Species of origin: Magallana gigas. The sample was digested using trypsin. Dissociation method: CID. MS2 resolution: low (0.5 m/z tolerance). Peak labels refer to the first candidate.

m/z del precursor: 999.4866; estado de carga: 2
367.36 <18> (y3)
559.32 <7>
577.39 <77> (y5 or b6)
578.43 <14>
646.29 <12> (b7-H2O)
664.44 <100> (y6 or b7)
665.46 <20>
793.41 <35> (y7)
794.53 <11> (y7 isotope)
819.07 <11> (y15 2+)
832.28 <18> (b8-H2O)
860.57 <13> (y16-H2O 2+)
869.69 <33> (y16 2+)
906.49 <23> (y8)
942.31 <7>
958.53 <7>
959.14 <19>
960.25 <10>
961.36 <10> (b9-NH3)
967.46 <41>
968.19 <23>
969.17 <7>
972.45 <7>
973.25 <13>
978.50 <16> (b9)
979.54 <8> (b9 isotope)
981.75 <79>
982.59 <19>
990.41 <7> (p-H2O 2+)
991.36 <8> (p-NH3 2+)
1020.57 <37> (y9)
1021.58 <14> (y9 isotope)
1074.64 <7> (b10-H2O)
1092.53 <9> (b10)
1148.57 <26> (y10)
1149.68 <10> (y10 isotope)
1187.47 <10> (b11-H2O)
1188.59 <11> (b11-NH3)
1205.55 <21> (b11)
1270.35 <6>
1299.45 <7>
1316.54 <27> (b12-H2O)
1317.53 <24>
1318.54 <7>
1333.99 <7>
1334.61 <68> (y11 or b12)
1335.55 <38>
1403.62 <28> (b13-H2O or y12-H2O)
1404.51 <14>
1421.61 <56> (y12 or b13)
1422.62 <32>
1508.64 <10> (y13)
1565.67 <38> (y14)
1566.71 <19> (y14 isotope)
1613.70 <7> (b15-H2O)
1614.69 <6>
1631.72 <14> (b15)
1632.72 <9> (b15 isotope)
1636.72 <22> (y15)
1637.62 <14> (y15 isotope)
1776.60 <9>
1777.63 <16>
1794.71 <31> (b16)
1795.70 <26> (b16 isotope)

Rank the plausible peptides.
M[+15.9949]LTAGSSWQNLESPLYGK
How sure: 99%

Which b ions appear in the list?
b9, b10, b11, b15 and b16.

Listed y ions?
y3, y7, y8, y9, y10, y13, y14, y15 and y16.

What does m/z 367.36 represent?
m/z: 367.36 | Ion: y3 | Description: the last 3 residues (YGK), charge 1+